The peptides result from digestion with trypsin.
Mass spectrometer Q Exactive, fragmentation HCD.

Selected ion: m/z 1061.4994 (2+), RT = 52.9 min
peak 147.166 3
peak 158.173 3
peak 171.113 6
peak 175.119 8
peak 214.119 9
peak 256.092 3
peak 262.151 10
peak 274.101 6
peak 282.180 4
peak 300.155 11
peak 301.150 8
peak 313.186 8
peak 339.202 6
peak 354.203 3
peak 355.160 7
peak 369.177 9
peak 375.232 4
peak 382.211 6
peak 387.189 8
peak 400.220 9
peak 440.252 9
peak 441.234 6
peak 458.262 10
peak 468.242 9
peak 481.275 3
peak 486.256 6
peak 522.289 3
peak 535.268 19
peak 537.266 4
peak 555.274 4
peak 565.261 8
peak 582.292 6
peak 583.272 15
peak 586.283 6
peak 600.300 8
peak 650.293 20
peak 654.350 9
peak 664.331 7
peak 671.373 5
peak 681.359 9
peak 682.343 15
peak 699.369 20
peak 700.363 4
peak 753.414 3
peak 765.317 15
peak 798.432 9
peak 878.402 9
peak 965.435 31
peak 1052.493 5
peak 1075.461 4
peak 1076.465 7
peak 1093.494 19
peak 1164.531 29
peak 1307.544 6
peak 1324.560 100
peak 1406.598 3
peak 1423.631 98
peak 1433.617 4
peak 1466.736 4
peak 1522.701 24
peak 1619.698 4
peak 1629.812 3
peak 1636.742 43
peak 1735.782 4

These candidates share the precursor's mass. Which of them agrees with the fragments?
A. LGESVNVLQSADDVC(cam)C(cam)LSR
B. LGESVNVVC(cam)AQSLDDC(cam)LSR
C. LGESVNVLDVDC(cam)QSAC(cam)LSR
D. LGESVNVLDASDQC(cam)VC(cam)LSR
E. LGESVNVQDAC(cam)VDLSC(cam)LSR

Which one? B, LGESVNVVC(cam)AQSLDDC(cam)LSR.

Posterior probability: 99%
Annotation: y11 = 1324.560; y12 = 1423.631; y14 = 1636.742; y8 = 965.435; y10 = 1164.531; y13 = 1522.701; y5 = 650.293; b7 = 699.369; y9 = 1093.494; y4 = 535.268; y6 = 765.317; b7-NH3 = 682.343; b6-NH3 = 583.272; b3 = 300.155; a5 = 458.262; y2 = 262.151; b4-H2O = 369.177; b8 = 798.432; b5-H2O = 468.242; y7 = 878.402; SVNV internal = 400.220; VN internal = 214.119; b7-H2O = 681.359; b4 = 387.189; b6 = 600.300; SVN internal = 301.150; y1 = 175.119; VNV internal = 313.186; y9-NH3 = 1076.465; b6-H2O = 582.292; y11-NH3 = 1307.544; b5 = 486.256; GES internal = 274.101; b2 = 171.113; a7 = 671.373; parent-H2O++ = 1052.493; y3 = 375.232; GES-H2O internal = 256.092; y12-NH3 = 1406.598